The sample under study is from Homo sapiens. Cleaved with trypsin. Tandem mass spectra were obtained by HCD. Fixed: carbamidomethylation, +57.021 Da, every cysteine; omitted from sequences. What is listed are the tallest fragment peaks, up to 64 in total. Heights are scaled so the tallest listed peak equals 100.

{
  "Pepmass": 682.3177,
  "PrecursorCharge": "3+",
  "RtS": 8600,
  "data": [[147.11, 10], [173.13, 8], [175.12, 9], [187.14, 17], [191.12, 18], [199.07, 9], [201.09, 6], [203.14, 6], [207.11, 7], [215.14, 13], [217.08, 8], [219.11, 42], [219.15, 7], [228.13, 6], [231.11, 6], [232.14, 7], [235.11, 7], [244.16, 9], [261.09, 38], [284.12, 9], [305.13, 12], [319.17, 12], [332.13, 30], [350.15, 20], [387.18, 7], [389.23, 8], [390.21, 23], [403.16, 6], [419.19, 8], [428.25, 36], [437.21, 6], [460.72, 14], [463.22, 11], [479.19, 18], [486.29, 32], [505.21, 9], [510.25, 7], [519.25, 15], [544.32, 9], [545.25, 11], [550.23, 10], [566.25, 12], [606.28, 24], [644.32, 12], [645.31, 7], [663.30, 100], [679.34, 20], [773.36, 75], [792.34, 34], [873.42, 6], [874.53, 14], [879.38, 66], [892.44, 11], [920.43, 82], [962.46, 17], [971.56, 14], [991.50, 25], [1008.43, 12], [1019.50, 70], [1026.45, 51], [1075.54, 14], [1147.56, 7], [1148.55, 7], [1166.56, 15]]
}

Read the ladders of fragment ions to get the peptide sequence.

The precursor m/z of 682.3177 at charge 3+ translates to a neutral mass of 2043.931 Da.

Series: y; read from: C-terminus; start: water plus a proton (19.018):
y1 175.12: +156.10 = R
y2 232.14: +57.02 = G
y3 319.17: +87.03 = S
y4 390.21: +71.04 = A
y5 519.25: +129.04 = E
y6 606.28: +87.03 = S
y7 663.30: +57.02 = G
y8 792.34: +129.04 = E
y9 879.38: +87.04 = S
y10 1026.45: +147.07 = F
The last y ion falls 1018.49 short of MH+, which corresponds to a gap that this step does not resolve

b ions read from the N-terminal end; the starting point is a proton (1.007):
b(n) 545.25: +544.24 = a gap that this step does not resolve
b(n) 644.32: +99.07 = V
b(n) 773.36: +129.04 = E
b(n) 920.43: +147.07 = F
b(n) 1019.50: +99.07 = V
b(n) 1166.56: +147.06 = F

The steps fix [544.24]VEFVFSEGSEASGR, where a mass stands for residues that they leave open.

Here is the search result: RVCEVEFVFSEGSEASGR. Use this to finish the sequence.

RVC[Carbamidomethyl]E weighs 544.243, for the gap of 544.24.
The peptide's calculated mass is 2043.932 Da.

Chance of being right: 0.99
Labelled peaks: 175.12 is y1, 199.07 is int(SE-H2O), 201.09 is int(EA), 207.11 is int(FS-CO), 217.08 is int(SE), 232.14 is y2, 235.11 is int(FS), 319.17 is y3, 387.18 is b6²⁺, 390.21 is y4, 460.72 is b7²⁺, 505.21 is y10-NH3²⁺, 510.25 is b8²⁺, 519.25 is y5, 545.25 is b4, 606.28 is y6, 644.32 is b5, 663.30 is y7, 773.36 is b6, 792.34 is y8, 879.38 is y9, 892.44 is a7, 920.43 is b7, 991.50 is a8, 1008.43 is y10-H2O, 1019.50 is b8, 1026.45 is y10, 1148.55 is b9-H2O, 1166.56 is b9
Probably co-isolated: LEGHELPADLPPHLVPPSK [z=3] - 147.11 is y1, 428.25 is y4, 437.21 is b4, 566.25 is b5, 679.34 is b6, 962.46 is b9, 971.56 is y9, 1075.54 is b10